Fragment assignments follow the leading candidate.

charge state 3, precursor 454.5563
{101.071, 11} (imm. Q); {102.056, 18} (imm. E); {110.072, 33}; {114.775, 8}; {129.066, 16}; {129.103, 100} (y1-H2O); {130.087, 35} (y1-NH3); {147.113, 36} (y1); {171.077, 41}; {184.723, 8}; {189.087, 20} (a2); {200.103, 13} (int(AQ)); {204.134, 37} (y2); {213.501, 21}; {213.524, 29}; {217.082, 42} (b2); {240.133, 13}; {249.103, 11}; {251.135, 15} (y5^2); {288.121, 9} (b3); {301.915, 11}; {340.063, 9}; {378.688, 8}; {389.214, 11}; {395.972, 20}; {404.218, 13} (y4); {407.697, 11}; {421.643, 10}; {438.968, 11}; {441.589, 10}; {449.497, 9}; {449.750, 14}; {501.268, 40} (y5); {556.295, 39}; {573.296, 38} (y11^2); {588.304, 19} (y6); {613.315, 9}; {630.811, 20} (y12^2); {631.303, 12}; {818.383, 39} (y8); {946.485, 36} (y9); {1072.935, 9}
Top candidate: TDAQKTESPAEGK (prob. 99%)
Mods: none; Elemental formula: C55H92N16O24; Precursor mass error: +0.0 ppm; Explained intensity: 59%; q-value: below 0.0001

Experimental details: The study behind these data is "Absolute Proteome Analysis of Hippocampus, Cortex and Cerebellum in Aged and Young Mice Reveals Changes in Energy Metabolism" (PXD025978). Organism(s): Mus musculus. Enzymatic digestion was performed using trypsin. Fragmentation was carried out by HCD, with Q Exactive HF as the instrument.